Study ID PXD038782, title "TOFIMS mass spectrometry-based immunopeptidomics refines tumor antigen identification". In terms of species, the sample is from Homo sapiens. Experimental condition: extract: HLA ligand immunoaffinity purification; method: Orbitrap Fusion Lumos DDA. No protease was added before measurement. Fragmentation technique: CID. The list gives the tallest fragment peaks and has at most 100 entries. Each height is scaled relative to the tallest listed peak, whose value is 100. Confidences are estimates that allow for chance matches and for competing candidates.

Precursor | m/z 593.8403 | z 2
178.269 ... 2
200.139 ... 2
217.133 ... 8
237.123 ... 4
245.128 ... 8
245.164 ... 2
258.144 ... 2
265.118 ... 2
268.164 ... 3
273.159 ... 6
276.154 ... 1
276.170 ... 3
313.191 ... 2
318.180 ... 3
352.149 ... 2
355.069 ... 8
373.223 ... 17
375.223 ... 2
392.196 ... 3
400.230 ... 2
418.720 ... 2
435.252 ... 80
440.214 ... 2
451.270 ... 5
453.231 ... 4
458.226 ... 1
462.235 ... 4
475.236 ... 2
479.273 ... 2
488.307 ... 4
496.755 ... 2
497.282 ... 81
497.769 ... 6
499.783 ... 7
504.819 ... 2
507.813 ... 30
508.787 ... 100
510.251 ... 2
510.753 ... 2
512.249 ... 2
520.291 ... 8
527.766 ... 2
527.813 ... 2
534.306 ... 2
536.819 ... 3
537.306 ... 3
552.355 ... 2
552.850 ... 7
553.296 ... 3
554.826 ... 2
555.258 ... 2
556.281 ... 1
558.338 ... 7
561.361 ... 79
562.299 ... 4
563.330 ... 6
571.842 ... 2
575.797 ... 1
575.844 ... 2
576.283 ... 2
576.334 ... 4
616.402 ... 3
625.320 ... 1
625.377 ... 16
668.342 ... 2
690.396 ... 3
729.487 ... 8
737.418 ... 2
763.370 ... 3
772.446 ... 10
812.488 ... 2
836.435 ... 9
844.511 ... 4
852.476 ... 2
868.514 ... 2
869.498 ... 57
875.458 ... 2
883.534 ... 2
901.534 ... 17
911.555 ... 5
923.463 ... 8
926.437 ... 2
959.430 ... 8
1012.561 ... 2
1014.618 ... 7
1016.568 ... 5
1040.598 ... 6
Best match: AVFPFKPPQR [very strong, 99%]
Mods: none; Chemical formula: C58H87N15O12; Calculated monoisotopic mass: 1185.6659 Da; Error: +0.2 ppm; Share of listed intensity explained: 55%; Bond coverage: 7 of 9; Protein's organism: Homo sapiens; Observed mass: 1185.666 Da
Peak labels:
217.133,FP-CO internal
245.128,FP internal
276.170,FK internal
313.191,y5^2
318.180,b3
373.223,PFK internal
392.196,FPF internal
400.230,y3
435.252,y7^2
479.273,y4-H2O
497.282,y4
508.787,y8^2
520.291,FPFK internal
534.306,a5
562.299,b5
625.377,y5
690.396,b6
772.446,y6
852.476,y7-NH3
869.498,y7
1012.561,b9
1016.568,y8
Probable second peptide in the scan: TYSPALNKM[+15.9949]F (2+, m/z 594.29): b2 265.118, b3 352.149, y4 555.258, y5 668.342, y7 836.435, b8 875.458, y8 923.463